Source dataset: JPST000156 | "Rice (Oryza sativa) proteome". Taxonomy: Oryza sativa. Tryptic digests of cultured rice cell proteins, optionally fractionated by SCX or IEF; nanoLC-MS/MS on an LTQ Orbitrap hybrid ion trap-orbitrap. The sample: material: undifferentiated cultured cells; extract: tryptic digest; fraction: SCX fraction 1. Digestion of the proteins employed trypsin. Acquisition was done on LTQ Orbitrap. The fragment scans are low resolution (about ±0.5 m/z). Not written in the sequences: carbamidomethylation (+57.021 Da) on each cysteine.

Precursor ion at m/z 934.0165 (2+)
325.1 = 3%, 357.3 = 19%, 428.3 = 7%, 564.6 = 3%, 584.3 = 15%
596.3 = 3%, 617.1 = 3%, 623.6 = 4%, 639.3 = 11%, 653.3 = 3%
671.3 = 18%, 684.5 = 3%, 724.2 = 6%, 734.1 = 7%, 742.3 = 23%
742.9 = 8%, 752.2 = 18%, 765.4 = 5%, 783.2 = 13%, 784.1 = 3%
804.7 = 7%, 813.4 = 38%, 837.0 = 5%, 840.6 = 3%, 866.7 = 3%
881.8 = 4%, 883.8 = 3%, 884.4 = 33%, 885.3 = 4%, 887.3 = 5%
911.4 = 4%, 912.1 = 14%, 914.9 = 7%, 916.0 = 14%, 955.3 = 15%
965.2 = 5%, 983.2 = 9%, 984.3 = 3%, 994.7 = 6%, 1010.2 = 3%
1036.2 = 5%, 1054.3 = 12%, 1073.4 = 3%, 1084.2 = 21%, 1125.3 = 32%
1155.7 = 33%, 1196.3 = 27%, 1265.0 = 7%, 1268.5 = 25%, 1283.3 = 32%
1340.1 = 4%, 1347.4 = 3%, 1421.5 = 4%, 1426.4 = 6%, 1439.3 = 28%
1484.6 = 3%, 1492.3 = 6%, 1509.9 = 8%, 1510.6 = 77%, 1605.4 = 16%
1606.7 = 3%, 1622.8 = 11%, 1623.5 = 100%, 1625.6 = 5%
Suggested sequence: LQAQSALAEAAAASGVALPK (confidence 99%)
Modifications: none | Elemental formula: C81H139N23O27 | Theoretical neutral mass: 1866.0211 Da | Mass error: -1.4 ppm | Explained intensity: 77% | Bond coverage: 14 of 19 | Protein: Os10g0573800 protein (Os10g0573800, A3C7K0) | Protein positions: 132-151 | Order not shown by the fragments: L1-Q2, A3-Q4, S5-A6, G15-V16, P19-K20
Ion assignments: 357.3 is y3 | 584.3 is y6 | 671.3 is y7 | 742.3 is y8 | 884.4 is y10 | 955.3 is y11 | 1084.2 is y12 | 1155.7 is y13 | 1268.5 is y14 | 1426.4 is y16 | 1625.6 is y18 | 783.2 is b8 | 912.1 is b9 | 983.2 is b10 | 1054.3 is b11 | 1125.3 is b12 | 1196.3 is b13 | 1283.3 is b14 | 1439.3 is b16 | 1510.6 is b17 | 1623.5 is b18 | 653.3 is y7-H2O | 724.2 is y8-H2O | 765.4 is b8-H2O | 965.2 is b10-H2O | 1036.2 is b11-H2O | 1421.5 is b16-H2O | 1606.7 is b18-NH3 | 813.4 is y9 or y18 2+ | 784.1 is b8 M+1 | 885.3 is y10 M+1 | 984.3 is b10 M+1